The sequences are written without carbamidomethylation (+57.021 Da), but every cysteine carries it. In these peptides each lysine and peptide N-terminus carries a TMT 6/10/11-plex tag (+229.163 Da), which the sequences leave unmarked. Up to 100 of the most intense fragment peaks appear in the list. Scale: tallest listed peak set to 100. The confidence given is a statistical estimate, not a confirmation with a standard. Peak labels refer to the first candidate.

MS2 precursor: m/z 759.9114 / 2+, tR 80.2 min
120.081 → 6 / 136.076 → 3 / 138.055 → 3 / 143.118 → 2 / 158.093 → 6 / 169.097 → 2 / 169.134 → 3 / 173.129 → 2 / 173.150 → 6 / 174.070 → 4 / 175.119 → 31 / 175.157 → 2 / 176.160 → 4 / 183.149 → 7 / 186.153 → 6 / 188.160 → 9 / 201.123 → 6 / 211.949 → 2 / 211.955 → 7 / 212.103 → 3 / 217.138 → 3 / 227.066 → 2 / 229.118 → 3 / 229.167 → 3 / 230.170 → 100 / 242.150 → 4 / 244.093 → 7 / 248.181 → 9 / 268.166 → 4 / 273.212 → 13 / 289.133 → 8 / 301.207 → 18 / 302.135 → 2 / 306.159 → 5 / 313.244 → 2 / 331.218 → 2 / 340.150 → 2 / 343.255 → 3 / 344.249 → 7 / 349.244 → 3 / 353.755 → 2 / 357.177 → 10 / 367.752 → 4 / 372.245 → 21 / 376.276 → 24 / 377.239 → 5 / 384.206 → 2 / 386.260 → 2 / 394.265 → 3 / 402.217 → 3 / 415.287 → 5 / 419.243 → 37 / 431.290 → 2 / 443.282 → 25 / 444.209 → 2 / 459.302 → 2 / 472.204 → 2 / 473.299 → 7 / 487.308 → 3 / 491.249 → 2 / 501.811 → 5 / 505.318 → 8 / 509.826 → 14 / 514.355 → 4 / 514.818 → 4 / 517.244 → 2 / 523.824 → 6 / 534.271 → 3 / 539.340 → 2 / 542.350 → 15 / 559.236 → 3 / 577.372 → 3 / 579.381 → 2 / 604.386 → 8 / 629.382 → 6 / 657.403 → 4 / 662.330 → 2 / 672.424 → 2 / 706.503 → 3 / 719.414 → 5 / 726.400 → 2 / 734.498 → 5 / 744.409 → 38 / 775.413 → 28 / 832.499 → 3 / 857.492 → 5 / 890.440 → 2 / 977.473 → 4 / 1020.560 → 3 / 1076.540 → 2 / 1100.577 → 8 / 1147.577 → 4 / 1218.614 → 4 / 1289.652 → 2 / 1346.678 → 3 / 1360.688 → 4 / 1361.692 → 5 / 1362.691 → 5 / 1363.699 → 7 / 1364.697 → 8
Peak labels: {"175.119": "y1+", "306.159": "y2+", "419.243": "y3+", "534.271": "y4+", "662.330": "y5+", "775.413": "y6+", "890.440": "y7+", "977.473": "y8+", "1076.540": "y9+", "1147.577": "y10+", "1218.614": "y11+", "301.207": "b1+", "372.245": "b2+", "443.282": "b3+", "542.350": "b4+", "629.382": "b5+", "744.409": "b6+", "857.492": "b7+", "1100.577": "b9+", "158.093": "y1-NH3+", "289.133": "y2-NH3+", "402.217": "y3-NH3+", "517.244": "y4-NH3+", "726.400": "b6-H2O+", "273.212": "a1+", "344.249": "a2+", "415.287": "a3+", "514.355": "a4+", "201.123": "int(DI-CO)", "229.118": "int(DI)", "242.150": "int(IQ)", "244.093": "int(QD)", "302.135": "int(VSD)", "357.177": "int(DIQ)", "444.209": "int(SDIQ)", "472.204": "int(DIQD)", "230.170": "tag ion"}
Possible peptides:
- AAAVSDIQDLMR	99%
Mods: only the fixed ones
Monoisotopic mass: 1517.8075 Da
Share of listed intensity explained: 62%
Backbone bonds with an ion: 11 of 11
From protein: 26S proteasome non-ATPase regulatory subunit 9 (Psmd9, Q9CR00)
Precursor neutral mass: 1517.808 Da
Stretches of unproven order: none

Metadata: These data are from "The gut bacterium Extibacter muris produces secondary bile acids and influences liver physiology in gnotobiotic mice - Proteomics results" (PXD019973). Species of origin: Mus musculus. Conditions of this sample: material: liver. Peptides were generated by digestion with trypsin. Tandem mass spectra were obtained on Q Exactive HF.